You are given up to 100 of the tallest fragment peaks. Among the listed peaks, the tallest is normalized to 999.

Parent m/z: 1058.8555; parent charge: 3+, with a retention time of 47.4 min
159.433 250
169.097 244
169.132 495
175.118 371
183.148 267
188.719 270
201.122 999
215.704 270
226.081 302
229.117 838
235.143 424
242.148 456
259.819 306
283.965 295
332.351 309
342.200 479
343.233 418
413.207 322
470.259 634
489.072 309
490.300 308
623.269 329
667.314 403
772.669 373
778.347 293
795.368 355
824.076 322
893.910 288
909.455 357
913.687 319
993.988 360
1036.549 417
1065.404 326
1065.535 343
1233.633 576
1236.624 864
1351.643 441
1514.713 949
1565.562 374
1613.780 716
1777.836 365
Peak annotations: y_1 = 175.118, y_5 = 667.314, y_6 = 795.368, y_8 = 1036.549, y_10 = 1236.624, y_11 = 1351.643, y_12 = 1514.713, y_13 = 1613.780, y_16^2 = 993.988, b_2 = 229.117, b_3 = 342.200, b_4 = 470.259, y_6-17 = 778.347, a_2 = 201.122, internal LQ = 242.148
Assignment: DLLQLADQFGSPLYVYDAEKIQSQYNR (prob. 0.90)
Chemical formula: C143H216N36O46; Calculated mass: 3173.5669 Da; Precursor error: -7.0 ppm; Intensity explained: 49%; From protein: Diaminopimelate decarboxylase (lysA, A5FHY9); Neutral mass: 3173.545 Da; Stretches of unproven order: D1-L2, L5-S11, P12-Y14, A18-E19, K20-I21, S23-N26

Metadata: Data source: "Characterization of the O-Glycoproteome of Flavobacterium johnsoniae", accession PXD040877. The analysed material came from Flavobacterium johnsoniae UW101. Sample conditions: strain: UW101; material: soluble fraction; extract: SDS-PAGE gel bands, trypsin digest. The proteins were cleaved with trypsin. The instrument was Orbitrap Fusion Lumos.